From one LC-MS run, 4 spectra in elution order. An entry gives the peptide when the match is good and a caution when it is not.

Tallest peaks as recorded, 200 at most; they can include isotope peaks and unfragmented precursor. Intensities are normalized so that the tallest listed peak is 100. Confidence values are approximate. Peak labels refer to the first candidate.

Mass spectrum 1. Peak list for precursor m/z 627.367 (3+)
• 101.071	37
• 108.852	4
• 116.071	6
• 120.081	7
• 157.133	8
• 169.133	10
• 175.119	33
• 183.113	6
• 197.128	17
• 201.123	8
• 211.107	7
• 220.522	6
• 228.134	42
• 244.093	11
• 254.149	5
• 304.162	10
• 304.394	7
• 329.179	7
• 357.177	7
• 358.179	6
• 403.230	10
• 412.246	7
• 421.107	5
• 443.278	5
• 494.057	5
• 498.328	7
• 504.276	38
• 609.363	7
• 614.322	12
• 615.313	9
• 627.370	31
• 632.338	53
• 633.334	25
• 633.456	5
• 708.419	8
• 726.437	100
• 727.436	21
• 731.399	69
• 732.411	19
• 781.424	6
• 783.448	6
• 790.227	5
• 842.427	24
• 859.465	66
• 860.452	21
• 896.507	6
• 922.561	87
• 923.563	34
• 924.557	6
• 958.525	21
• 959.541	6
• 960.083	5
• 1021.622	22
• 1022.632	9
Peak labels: 175.119 = y1, 304.162 = y2, 403.230 = y3, 504.276 = y4, 632.338 = y5, 731.399 = y6, 859.465 = y7, 958.525 = y8, 726.437 = b6, 412.246 = b7 2+, 922.561 = b8, 1021.622 = b9, 614.322 = y5-H2O, 615.313 = y5-NH3, 842.427 = y7-NH3, 211.107 = b2-H2O, 609.363 = b5-H2O, 708.419 = b6-H2O, 201.123 = a2, 169.133 = internal VP-CO, 197.128 = internal VP, 228.134 = internal VQ, 329.179 = internal VQT, 498.328 = internal VIK(+14.02)E(+14.02), 101.071 = imm. Q, 727.436 = b6 isotope, 923.563 = b8 isotope, 1022.632 = b9 isotope
Hits:
  EVIK(+14.02)E(+14.02)VPVVQVQTVER: 50%
  E(+14.02)VIK(+14.02)EVPVVQVQTVER: 25%
  E(+14.02)VIKE(+14.02)VPVVQVQTVER: 10%
  another sequence or form: 15%
Precursor neutral mass: 1879.079 Da

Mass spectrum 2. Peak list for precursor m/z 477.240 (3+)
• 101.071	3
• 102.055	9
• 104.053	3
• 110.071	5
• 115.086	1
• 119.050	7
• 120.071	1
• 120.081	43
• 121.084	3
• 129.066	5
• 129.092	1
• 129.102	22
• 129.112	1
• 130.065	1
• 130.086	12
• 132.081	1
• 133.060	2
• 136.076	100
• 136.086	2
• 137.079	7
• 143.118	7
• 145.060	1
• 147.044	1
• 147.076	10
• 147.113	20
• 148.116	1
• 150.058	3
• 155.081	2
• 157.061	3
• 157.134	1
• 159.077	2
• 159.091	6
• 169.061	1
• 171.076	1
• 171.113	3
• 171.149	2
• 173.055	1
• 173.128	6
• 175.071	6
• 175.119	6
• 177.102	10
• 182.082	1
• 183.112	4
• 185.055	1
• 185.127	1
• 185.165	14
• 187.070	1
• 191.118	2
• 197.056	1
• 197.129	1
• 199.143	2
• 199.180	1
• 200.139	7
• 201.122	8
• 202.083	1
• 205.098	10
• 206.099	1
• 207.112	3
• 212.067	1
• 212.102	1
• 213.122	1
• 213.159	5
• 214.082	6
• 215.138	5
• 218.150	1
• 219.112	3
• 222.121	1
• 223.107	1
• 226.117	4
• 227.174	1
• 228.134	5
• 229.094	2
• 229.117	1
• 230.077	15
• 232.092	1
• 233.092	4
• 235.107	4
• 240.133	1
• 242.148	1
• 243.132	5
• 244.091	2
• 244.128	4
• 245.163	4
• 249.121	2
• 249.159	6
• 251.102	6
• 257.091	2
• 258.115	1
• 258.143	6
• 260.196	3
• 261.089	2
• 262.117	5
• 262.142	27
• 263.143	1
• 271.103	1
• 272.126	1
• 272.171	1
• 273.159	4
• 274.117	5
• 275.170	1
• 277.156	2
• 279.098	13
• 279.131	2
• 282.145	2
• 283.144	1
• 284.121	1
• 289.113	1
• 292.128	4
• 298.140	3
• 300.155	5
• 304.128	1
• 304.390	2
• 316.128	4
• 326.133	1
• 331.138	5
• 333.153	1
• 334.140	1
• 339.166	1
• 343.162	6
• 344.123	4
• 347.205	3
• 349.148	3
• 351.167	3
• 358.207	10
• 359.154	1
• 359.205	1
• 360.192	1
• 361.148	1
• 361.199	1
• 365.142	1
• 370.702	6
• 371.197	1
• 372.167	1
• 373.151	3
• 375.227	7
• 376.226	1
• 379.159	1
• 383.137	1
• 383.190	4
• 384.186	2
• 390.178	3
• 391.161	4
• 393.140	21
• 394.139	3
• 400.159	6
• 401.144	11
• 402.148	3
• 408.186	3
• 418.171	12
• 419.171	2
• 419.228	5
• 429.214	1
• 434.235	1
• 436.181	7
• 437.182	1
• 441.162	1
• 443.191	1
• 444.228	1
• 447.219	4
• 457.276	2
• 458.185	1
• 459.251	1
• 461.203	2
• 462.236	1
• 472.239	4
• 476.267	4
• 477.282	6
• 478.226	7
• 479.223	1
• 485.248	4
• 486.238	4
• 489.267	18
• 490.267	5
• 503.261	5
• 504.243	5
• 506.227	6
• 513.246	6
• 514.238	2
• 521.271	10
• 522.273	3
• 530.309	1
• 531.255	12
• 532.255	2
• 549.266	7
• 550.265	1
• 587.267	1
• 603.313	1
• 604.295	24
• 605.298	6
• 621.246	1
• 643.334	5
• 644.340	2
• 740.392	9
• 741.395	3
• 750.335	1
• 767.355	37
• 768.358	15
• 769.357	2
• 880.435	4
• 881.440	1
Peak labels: 147.113 = y1, 262.142 = y2, 375.227 = y3, 489.267 = y4, 604.295 = y5, 767.355 = y6, 384.186 = y6 2+, 880.435 = y7, 175.071 = b2, 232.092 = b3, 379.159 = b4, 436.181 = b5, 549.266 = b6, 129.102 = y1-H2O, 130.086 = y1-NH3, 244.128 = y2-H2O, 472.239 = y4-NH3, 587.267 = y5-NH3, 750.335 = y6-NH3, 157.061 = b2-H2O, 214.082 = b3-H2O, 361.148 = b4-H2O, 418.171 = b5-H2O, 531.255 = b6-H2O, 147.076 = a2, 351.167 = a4, 408.186 = a5, 521.271 = a6, 143.118 = internal GL-CO, 145.060 = internal SG, 171.113 = internal GL, 177.102 = internal GF-CO, 199.180 = internal LI-CO, 200.139 = internal NI-CO, 201.122 = internal ID-CO, 202.083 = internal DN-CO, 205.098 = internal GF, 227.174 = internal LI, 228.134 = internal NI, 229.117 = internal ID, 230.077 = internal DN, 249.159 = internal IY-CO, 251.102 = internal YD-CO, 262.117 = internal GFG, 274.117 = internal SGF-H2O, 277.156 = internal IY, 279.098 = internal YD, 292.128 = internal SGF, 343.162 = internal DNI, 349.148 = internal SGFG, 393.140 = internal YDN, 458.185 = internal DNID, 506.227 = internal IYDN, 120.081 = imm. F, 136.076 = imm. Y, 121.084 = imm. F isotope, 137.079 = imm. Y isotope, 148.116 = y1 isotope, 206.099 = internal GF isotope, 263.143 = y2 isotope, 394.139 = internal YDN isotope, 419.171 = b5-H2O isotope, 437.182 = b5 isotope, 490.267 = y4 isotope, 522.273 = a6 isotope, 532.255 = b6-H2O isotope, 550.265 = b6 isotope, 605.298 = y5 isotope, 768.358 = y6 isotope, 769.357 = y6 2nd isotope, 881.440 = y7 isotope
Hits:
  SSGFGLIYDNIDK via the M+1 peak: 99%
Monoisotopic mass: 1427.6933 Da; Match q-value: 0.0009; Precursor neutral mass: 1428.698 Da (M+1 peak)

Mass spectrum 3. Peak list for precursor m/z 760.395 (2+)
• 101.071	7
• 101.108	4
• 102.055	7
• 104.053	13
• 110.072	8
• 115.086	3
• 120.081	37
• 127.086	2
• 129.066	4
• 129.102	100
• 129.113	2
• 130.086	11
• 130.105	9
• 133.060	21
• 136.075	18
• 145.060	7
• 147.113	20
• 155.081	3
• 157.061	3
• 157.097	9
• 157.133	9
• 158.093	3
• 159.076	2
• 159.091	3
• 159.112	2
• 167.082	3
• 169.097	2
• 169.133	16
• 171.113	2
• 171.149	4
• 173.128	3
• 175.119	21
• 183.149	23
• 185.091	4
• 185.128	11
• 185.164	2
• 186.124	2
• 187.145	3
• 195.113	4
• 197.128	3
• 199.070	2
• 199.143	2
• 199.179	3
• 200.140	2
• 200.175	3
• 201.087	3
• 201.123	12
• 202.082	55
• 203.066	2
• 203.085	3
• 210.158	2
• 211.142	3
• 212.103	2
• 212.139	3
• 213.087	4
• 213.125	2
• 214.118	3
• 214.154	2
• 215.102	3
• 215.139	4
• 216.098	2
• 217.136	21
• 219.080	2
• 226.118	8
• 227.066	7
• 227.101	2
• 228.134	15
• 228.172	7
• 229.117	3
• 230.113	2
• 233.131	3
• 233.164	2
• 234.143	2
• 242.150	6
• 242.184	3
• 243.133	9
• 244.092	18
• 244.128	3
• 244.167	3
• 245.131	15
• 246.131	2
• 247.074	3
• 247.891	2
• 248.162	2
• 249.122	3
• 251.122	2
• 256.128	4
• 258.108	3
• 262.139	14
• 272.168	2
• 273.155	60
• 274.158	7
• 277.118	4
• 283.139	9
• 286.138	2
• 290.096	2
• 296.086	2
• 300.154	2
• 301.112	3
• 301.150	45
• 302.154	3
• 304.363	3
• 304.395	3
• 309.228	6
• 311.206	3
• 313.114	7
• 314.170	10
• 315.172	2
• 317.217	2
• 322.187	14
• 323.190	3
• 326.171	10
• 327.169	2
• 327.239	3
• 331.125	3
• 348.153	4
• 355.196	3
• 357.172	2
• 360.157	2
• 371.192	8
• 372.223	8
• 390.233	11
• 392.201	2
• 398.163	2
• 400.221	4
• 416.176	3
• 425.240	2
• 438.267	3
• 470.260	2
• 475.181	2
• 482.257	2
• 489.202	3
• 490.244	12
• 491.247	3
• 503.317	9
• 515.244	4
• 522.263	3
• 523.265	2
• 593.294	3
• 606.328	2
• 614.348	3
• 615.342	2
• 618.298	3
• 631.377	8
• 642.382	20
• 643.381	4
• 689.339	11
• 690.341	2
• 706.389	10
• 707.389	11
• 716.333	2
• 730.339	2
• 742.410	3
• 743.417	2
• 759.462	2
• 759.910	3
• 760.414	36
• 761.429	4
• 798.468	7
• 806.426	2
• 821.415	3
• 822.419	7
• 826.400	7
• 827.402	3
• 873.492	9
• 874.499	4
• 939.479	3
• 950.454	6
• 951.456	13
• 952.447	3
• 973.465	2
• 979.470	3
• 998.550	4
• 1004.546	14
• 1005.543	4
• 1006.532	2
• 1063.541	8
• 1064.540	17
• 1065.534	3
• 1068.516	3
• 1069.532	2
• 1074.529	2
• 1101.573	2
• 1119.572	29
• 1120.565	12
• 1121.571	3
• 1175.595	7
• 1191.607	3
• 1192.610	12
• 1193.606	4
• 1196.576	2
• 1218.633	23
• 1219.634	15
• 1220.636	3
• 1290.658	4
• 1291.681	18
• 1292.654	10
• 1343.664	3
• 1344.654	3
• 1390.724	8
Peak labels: 147.113 = y1, 262.139 = y2, 390.233 = y3, 503.317 = y4, 631.377 = y5, 1004.546 = y8, 1119.572 = y9, 1218.633 = y10, 145.060 = b2, 202.082 = b3, 301.150 = b4, 400.221 = b5, 515.244 = b6, 129.102 = y1-H2O, 130.086 = y1-NH3, 244.128 = y2-H2O, 372.223 = y3-H2O, 614.348 = y5-NH3, 742.410 = y6-H2O, 283.139 = b4-H2O, 273.155 = a4, 214.118 = internal GGV, 314.170 = internal VVD, 360.157 = internal DML, 371.192 = internal LEQ, 489.202 = internal DMLE, 101.071 = imm. Q, 101.108 = imm. K, 102.055 = imm. E, 104.053 = imm. M, 130.105 = y1-H2O isotope, 203.085 = b3 isotope, 274.158 = a4 isotope, 302.154 = b4 isotope, 315.172 = internal VVD isotope, 743.417 = y6-H2O isotope, 1005.543 = y8 isotope, 1219.634 = y10 isotope, 1220.636 = y10 2nd isotope
Hits:
  SGGVVDMLEQLKDK via the M+1 peak: 99%
Monoisotopic mass: 1517.7759 Da; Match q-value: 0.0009; Precursor neutral mass: 1518.775 Da (M+1 peak)

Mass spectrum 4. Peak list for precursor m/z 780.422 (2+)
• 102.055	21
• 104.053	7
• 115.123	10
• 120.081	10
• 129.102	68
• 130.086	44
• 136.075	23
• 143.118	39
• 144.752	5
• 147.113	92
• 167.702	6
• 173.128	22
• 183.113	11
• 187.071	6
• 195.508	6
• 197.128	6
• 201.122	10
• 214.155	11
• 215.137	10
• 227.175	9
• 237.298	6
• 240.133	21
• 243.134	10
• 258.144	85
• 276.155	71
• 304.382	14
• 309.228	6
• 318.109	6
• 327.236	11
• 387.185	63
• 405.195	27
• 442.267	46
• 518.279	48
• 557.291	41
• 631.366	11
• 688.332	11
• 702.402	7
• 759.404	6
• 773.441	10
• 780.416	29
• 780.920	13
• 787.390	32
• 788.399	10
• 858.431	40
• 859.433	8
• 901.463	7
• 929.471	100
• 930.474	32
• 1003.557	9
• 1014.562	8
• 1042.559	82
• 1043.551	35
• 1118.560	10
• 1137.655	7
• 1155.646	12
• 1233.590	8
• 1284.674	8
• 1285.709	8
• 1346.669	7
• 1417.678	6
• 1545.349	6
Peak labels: 147.113 = y1, 276.155 = y2, 405.195 = y3, 518.279 = y4, 631.366 = y5, 702.402 = y6, 773.441 = y7, 1003.557 = y9, 1118.560 = y10, 1233.590 = y11, 1346.669 = y12, 214.155 = b2, 327.236 = b3, 442.267 = b4, 557.291 = b5, 688.332 = b6, 787.390 = b7, 858.431 = b8, 929.471 = b9, 1042.559 = b10, 1155.646 = b11, 1284.674 = b12, 129.102 = y1-H2O, 130.086 = y1-NH3, 258.144 = y2-H2O, 387.185 = y3-H2O, 197.128 = b2-NH3, 309.228 = b3-H2O, 1137.655 = b11-H2O, 115.123 = a1, 759.404 = a7, 1014.562 = a10, 780.416 = parent 2+, 215.137 = internal LE-CO, 227.175 = internal LL, 243.134 = internal LE, 102.055 = imm. E, 104.053 = imm. M, 780.920 = parent 2+ isotope, 788.399 = b7 isotope, 859.433 = b8 isotope, 930.474 = b9 isotope
Hits:
  K(+14.02)AIDDMVAALLEEK: 90%
Monoisotopic mass: 1558.8276 Da; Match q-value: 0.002; Precursor neutral mass: 1558.829 Da

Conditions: Sampled organism(s): Prorocentrum donghaiense. Recorded for this sample: material: cells (field phytoplankton); setting: coastal sea, dinoflagellate bloom area; extract: tryptic peptides, high-pH reversed-phase fraction. Protease: trypsin. The fragmentation method was HCD, and the measurements were made on Q Exactive HF.